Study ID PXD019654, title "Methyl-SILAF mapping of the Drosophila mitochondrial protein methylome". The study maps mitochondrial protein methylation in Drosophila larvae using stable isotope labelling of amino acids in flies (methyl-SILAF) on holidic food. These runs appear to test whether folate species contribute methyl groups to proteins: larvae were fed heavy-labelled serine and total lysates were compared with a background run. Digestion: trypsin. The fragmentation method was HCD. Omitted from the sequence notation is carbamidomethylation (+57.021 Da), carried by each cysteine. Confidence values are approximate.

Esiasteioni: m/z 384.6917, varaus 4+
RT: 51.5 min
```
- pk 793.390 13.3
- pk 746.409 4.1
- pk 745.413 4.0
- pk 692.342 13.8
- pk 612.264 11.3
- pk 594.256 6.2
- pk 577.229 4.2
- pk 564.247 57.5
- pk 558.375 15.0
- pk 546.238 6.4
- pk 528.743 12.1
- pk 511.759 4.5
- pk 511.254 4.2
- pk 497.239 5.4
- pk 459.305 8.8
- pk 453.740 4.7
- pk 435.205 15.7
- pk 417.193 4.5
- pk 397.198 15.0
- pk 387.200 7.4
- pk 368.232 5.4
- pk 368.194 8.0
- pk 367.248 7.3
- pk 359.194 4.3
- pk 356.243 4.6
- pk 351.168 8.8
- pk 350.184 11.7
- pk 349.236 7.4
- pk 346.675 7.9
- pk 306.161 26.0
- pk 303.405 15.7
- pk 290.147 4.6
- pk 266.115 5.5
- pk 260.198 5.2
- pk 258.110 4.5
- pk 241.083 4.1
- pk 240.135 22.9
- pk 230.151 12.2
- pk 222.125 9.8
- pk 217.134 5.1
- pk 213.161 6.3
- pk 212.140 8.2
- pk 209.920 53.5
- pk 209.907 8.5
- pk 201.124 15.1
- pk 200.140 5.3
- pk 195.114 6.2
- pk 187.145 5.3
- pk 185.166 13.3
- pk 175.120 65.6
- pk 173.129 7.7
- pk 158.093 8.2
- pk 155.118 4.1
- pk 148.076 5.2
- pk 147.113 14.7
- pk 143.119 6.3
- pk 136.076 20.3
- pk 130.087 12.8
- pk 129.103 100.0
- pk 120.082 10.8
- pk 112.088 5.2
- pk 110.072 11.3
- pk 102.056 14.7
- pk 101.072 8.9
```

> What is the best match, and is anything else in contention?
EKQEDITKEEMR, 0.99

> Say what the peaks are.
- 175.120: y(1)
- 306.161: y(2)
- 435.205: y(3)
- 564.247: y(4)
- 692.342: y(5)
- 346.675: y(5)²⁺
- 793.390: y(6)
- 397.198: y(6)²⁺
- 453.740: y(7)²⁺
- 511.254: y(8)²⁺
- 158.093: y(1)-NH3
- 417.193: y(3)-H2O
- 546.238: y(4)-H2O
- 240.135: b(2)-H2O
- 368.194: b(3)-H2O
- 497.239: b(4)-H2O
- 612.264: b(5)-H2O
- 102.056: a(1)
- 230.151: a(2)
- 359.194: int TKE
- 101.072: imm. Q
- 112.088: imm. R-NH3
- 511.759: y(8)²⁺ iso1

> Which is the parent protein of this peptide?
Large ribosomal subunit protein mL45 (mRpL45, Q9VCX3), residues 77 to 88.

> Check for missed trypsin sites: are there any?
The enzyme failed to cut after K2 and K8, giving a count of 2.